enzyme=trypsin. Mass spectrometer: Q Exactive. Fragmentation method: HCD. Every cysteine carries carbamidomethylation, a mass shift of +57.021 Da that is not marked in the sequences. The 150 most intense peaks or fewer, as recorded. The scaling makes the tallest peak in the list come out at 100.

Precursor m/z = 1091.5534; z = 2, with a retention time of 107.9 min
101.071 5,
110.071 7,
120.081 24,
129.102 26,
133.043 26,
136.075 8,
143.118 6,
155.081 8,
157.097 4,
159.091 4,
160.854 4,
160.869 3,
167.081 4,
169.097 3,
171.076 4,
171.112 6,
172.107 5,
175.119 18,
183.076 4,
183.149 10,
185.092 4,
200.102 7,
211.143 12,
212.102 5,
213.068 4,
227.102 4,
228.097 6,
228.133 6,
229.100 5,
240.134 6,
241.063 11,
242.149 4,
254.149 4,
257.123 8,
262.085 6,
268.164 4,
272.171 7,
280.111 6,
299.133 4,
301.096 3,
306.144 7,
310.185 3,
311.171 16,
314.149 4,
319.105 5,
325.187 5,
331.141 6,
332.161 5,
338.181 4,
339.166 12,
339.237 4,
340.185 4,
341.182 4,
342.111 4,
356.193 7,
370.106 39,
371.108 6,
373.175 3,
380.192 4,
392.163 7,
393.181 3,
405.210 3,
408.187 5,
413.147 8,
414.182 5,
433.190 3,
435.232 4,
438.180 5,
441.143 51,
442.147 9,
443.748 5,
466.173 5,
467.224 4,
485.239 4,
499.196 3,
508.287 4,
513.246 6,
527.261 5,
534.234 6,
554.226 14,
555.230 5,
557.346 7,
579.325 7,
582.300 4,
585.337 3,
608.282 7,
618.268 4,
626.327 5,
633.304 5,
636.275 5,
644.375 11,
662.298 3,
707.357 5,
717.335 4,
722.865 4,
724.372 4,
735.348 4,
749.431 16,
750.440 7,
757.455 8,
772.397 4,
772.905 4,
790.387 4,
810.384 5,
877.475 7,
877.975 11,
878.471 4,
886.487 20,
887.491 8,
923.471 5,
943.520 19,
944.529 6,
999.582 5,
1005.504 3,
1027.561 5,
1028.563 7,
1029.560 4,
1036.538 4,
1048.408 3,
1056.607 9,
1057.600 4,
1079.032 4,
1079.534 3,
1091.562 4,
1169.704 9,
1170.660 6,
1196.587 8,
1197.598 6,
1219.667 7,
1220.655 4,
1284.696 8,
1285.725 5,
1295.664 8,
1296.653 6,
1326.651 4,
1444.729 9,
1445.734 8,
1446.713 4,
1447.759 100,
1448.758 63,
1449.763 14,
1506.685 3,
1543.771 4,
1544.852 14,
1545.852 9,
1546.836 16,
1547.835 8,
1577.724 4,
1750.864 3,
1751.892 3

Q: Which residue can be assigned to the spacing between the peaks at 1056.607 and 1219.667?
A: With a residue mass of 163.063, tyrosine (Y) matches the gap of 163.060.

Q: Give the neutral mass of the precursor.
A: 2181.092 Da, i.e. (m/z − 1.00728) × 2.

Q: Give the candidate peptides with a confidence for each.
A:
1) GLCTGFVPMYIGEISPTALR (almost certain)

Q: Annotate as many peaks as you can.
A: 1447.759 = y13+, 1448.758 = y13+ 13C, 133.043 = imm. C(cam), 120.081 = imm. F, 886.487 = y8+, 943.520 = y9+, 175.119 = y1+, 1546.836 = y14+, 1449.763 = y13+ 13C2, 644.375 = y6+, 1056.607 = y10+, 887.491 = y8+ 13C, 1547.835 = y14+ 13C, 136.075 = imm. Y, 757.455 = y7+, 557.346 = y5+, 392.163 = internal PMY, 1219.667 = y11+, 306.144 = internal TGF, 608.282 = a6+, 143.118 = a2+, 944.529 = y9+ 13C, 171.112 = b2+, 331.141 = b3+, 319.105 = internal CTG, 707.357 = a7+, 636.275 = b6+, 466.173 = internal CTGF, 414.182 = b4-H2O+, 735.348 = b7+, 717.335 = b7-H2O+, 618.268 = b6-H2O+, 724.372 = y13++, 301.096 = internal CTG-H2O, 405.210 = internal TGFV

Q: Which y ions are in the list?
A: y1, y5, y6, y7, y8, y9, y10, y11, y13 and y14.

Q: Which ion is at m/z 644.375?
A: You are looking at y6+ at m/z 644.375, which corresponds to the last 6 residues (SPTALR), charge 1+.